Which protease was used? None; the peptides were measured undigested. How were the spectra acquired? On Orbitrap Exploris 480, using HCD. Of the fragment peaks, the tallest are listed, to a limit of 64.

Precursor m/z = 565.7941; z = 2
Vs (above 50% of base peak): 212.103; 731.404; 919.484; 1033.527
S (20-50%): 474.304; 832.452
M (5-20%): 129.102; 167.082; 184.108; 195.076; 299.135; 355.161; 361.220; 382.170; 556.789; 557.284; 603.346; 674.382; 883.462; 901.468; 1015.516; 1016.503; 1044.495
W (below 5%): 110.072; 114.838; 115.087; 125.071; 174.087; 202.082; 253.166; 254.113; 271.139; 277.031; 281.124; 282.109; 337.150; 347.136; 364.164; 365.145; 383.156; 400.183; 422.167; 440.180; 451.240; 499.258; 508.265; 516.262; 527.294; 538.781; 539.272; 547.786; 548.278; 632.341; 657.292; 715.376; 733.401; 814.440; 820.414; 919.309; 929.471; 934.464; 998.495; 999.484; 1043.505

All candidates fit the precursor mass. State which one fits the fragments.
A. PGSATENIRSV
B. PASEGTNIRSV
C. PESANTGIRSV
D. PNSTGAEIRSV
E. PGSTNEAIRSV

It is D, PNSTGAEIRSV. The number of matched b and y ions is 4 for A, 4 for B, 4 for C, 11 for D and 5 for E.

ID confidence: 99%
Peak labels:
| m/z | ion |
|---|---|
| 174.087 | int. NS-CO |
| 184.108 | a2 |
| 195.076 | b2-NH3 |
| 202.082 | int. NS |
| 212.103 | b2 |
| 271.139 | a3 |
| 281.124 | b3-H2O |
| 282.109 | b3-NH3 |
| 299.135 | b3 |
| 361.220 | y3 |
| 382.170 | b4-H2O |
| 383.156 | b4-NH3 |
| 400.183 | b4 |
| 440.180 | b5-NH3 |
| 451.240 | y9-H2O++ |
| 474.304 | y4 |
| 508.265 | y10-H2O++ |
| 556.789 | precursor-H2O++ |
| 557.284 | precursor-NH3++ |
| 603.346 | y5 |
| 674.382 | y6 |
| 731.404 | y7 |
| 814.440 | y8-H2O |
| 832.452 | y8 |
| 901.468 | y9-H2O |
| 919.484 | y9 |
| 1015.516 | y10-H2O |
| 1016.503 | y10-NH3 |
| 1033.527 | y10 |